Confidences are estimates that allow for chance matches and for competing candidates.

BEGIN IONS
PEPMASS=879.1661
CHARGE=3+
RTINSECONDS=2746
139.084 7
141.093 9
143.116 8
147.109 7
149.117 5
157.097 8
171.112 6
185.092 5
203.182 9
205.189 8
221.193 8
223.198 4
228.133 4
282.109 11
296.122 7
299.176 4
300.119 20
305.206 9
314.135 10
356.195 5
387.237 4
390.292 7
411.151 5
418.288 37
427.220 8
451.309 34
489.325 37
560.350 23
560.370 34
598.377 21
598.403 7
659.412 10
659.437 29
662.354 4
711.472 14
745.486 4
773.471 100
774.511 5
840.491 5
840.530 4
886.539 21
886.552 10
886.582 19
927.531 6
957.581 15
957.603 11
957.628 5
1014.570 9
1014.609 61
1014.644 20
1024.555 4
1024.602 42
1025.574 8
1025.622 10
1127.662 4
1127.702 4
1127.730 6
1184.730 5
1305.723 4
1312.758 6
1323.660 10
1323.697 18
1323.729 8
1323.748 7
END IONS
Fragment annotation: 451.309 -> y1 | 598.377 -> y2 | 711.472 -> y3 | 840.530 -> y4 | 927.531 -> y5 | 1024.602 -> y6 | 1323.697 -> y9 | 662.354 -> y9++ | 418.288 -> b1 | 489.325 -> b2 | 560.370 -> b3 | 659.437 -> b4 | 773.471 -> b5 | 886.552 -> b6 | 957.603 -> b7 | 1014.609 -> b8 | 1127.702 -> b9 | 1184.730 -> b10 | 1312.758 -> b11 | 1305.723 -> y9-H2O | 390.292 -> a1 | 745.486 -> a5 | 143.116 -> internal-AV-CO | 157.097 -> internal-PS-CO | 171.112 -> internal-AV | 185.092 -> internal-PS | 228.133 -> internal-NL | 282.109 -> internal-PSD-H2O | 296.122 -> internal-PSE-H2O | 300.119 -> internal-PSD | 314.135 -> internal-PSE
Top hit: (itraq8)-IAAVNLAGIGQPSDPSELFK(itraq8), 0.99
Elemental formula: C105[13C]14H195N29[15N]2O35
Monoisotopic mass: 2634.4842 Da
Precursor error: -2.9 ppm
Share of listed intensity explained: 67%
Protein: Myomesin 2 (MYOM2, A0ABI7VVK2)
Species: Felis catus
Order not shown by the fragments: P12-D14

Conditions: The sample was taken from Felis catus. Digest: trypsin. What were the spectra measured on? TripleTOF 5600.